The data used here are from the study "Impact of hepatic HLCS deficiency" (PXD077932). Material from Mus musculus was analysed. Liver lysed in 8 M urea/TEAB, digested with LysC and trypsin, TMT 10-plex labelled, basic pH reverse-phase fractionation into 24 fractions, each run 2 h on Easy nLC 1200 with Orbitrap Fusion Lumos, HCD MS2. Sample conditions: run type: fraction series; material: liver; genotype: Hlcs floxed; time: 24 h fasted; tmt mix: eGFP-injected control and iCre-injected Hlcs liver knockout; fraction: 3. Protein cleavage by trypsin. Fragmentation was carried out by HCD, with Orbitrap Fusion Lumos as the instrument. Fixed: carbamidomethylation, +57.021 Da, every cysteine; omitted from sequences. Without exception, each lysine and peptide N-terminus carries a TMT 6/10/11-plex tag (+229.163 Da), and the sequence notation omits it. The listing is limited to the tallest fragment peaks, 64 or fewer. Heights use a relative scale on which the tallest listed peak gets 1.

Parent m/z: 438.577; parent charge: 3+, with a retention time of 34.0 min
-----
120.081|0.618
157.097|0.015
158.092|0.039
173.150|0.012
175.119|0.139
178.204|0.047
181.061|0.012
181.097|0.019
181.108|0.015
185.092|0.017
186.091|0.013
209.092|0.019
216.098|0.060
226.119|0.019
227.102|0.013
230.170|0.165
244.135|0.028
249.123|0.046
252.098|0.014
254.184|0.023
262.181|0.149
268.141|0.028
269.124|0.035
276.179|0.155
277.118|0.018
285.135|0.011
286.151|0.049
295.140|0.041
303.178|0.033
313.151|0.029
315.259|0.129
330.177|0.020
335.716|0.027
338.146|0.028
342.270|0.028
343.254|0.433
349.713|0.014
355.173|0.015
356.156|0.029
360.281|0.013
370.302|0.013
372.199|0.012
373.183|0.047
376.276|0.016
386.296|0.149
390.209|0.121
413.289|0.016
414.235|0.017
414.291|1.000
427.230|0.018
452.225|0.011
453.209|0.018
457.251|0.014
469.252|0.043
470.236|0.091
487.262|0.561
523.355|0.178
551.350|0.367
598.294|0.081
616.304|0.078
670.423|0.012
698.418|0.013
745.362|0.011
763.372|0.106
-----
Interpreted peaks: 120.081: Imm-F | 157.097: internal PS-CO | 158.092: y1-NH3 | 175.119: y1 | 185.092: internal PS | 209.092: internal EP-H2O | 216.098: internal SQ | 227.102: internal EP | 230.170: cleaved tag | 244.135: y4(2+) | 249.123: internal FE-CO | 276.179: b3(2+) | 277.118: internal FE | 285.135: internal HF | 286.151: y2-NH3 | 295.140: internal PSQ-H2O | 303.178: y2 | 313.151: internal PSQ | 315.259: a1 | 343.254: b1 | 349.713: b4(2+) | 372.199: y3-H2O | 373.183: y3-NH3 | 386.296: a2 | 390.209: y3 | 414.235: b5(2+) | 414.291: b2 | 469.252: y4-H2O | 470.236: y4-NH3 | 487.262: y4 | 523.355: a3 | 551.350: b3 | 598.294: y5-H2O | 616.304: y5 | 670.423: a4 | 698.418: b4 | 745.362: y6-H2O | 763.372: y6
Peptide candidates:
#1 LAHFEPSQR	0.99
Mods: only the fixed ones | Intensity explained: 88% | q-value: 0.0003 | Organism: Mus musculus | Neutral mass: 1312.709 Da | Order taken from the database: none